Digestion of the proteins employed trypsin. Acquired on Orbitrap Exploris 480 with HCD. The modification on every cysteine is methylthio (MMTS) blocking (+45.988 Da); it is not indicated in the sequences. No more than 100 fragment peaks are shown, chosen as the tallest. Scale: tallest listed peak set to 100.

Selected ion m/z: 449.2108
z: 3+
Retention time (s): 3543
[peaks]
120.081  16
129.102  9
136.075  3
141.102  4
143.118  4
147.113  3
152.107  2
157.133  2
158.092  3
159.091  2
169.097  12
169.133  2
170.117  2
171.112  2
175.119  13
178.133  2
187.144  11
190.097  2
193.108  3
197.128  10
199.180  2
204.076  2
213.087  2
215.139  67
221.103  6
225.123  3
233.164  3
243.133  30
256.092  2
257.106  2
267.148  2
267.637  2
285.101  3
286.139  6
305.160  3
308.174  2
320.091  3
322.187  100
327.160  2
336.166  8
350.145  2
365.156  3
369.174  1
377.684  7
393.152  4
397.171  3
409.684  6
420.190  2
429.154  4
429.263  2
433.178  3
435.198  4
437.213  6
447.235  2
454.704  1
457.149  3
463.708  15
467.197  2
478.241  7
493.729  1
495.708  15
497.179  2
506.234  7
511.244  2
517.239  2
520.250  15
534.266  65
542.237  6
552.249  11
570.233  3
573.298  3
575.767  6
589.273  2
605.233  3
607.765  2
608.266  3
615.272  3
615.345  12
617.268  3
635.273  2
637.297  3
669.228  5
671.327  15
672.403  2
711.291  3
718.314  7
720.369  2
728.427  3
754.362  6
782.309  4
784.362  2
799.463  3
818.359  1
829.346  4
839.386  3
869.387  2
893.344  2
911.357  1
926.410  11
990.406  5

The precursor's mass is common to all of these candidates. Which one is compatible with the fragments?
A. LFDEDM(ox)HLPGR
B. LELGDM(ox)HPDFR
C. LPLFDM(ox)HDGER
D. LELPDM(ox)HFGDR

Best fit: B
The counts of b and y ions that match are 1 for A, 14 for B, 1 for C and 6 for D.

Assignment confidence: 0.99
Fragment matches: y1 (175.119), y2 (322.187), y3 (437.213), y4 (534.266), y4++ (267.637), y5 (671.327), y5++ (336.166), y6 (818.359), y6++ (409.684), y7++ (467.197), y8 (990.406), y8++ (495.708), y9++ (552.249), b2 (243.133), y1-NH3 (158.092), y2-NH3 (305.160), y3-NH3 (420.190), y4-NH3 (517.239), y5-H2O++ (327.160), y6-CH4SO (754.362), y6-CH4SO++ (377.684), y7-CH4SO (869.387), y7-CH4SO++ (435.198), y8-CH4SO (926.410), y8-CH4SO++ (463.708), y9-CH4SO++ (520.250), y10-H2O++ (607.765), b2-H2O (225.123), a2 (215.139), internal-LG-CO (143.118), internal-LG (171.112), internal-PD (213.087), internal-M(ox)H-CO (257.106), internal-M(ox)H (285.101), internal-LGD (286.139), internal-GDM(ox) (320.091), internal-HPD (350.145), internal-GDM(ox)H (457.149), internal-DM(ox)HP (497.179), immonium F (120.081), y10-H2O++ isotope (608.266)